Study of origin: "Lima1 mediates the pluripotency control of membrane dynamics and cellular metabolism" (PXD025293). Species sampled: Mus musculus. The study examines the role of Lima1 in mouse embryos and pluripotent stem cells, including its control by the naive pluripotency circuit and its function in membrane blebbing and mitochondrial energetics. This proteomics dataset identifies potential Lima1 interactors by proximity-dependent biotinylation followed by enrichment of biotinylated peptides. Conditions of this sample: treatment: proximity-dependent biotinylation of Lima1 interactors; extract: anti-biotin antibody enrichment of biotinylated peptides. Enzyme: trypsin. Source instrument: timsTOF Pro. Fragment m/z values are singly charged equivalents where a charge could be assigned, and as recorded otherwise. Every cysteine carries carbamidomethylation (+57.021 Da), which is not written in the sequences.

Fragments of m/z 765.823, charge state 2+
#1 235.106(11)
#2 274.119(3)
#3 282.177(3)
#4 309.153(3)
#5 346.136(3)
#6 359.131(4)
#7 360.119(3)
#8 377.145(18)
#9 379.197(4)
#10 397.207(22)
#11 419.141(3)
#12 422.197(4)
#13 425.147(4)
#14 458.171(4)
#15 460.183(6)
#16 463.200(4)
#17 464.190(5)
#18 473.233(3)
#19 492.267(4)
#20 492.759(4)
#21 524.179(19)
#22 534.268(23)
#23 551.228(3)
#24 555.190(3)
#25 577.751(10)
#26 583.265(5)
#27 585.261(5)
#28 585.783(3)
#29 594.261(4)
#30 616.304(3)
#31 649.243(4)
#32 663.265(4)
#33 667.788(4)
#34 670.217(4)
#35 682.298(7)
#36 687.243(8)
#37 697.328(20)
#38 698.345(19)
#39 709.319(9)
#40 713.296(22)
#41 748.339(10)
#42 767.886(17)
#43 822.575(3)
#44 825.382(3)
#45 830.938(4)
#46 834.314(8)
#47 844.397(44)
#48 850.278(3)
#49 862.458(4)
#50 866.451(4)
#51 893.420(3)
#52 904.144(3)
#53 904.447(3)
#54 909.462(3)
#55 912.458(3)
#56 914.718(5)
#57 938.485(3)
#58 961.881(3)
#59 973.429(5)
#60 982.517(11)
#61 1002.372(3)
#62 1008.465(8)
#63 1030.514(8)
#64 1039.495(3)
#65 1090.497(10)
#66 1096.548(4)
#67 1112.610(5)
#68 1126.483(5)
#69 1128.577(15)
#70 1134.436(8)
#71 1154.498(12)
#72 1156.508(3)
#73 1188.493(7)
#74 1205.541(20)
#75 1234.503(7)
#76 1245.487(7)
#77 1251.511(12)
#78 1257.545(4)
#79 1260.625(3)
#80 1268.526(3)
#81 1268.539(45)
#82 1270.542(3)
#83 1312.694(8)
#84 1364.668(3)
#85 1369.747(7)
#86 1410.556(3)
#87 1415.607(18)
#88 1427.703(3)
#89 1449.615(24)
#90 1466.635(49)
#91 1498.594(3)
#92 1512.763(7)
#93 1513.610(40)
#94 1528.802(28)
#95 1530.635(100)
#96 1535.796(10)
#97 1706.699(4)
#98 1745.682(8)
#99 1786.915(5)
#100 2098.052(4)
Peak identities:
m/z 235.106: a2
m/z 359.131: b3-H2O
m/z 360.119: b3-NH3
m/z 377.145: b3
m/z 379.197: y3-H2O
m/z 397.207: y3
m/z 425.147: int. NM(+15.99)Y
m/z 458.171: int. M(+15.99)YF
m/z 460.183: b4-CH4SO
m/z 464.190: int. YHY
m/z 524.179: b4
m/z 534.268: y4
m/z 551.228: int. YHYS
m/z 577.751: y8++
m/z 670.217: b5-NH3
m/z 687.243: b5
m/z 697.328: y5
m/z 834.314: b6
m/z 844.397: y6
m/z 1090.497: y8-CH4SO
m/z 1134.436: b8
m/z 1154.498: y8
m/z 1251.511: y9-NH3
m/z 1268.539: y9
m/z 1415.607: y10
m/z 1530.635: precursor
Interpretation: DFNM(+15.99)YFYHYSK (0.99)
Chemical formula: C73H91N15O20S
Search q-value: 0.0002
From protein: E3 ubiquitin-protein ligase UBR1 (Ubr1, O70481)
Protein's organism: Mus musculus
Residues the ladder does not order: Y9-K11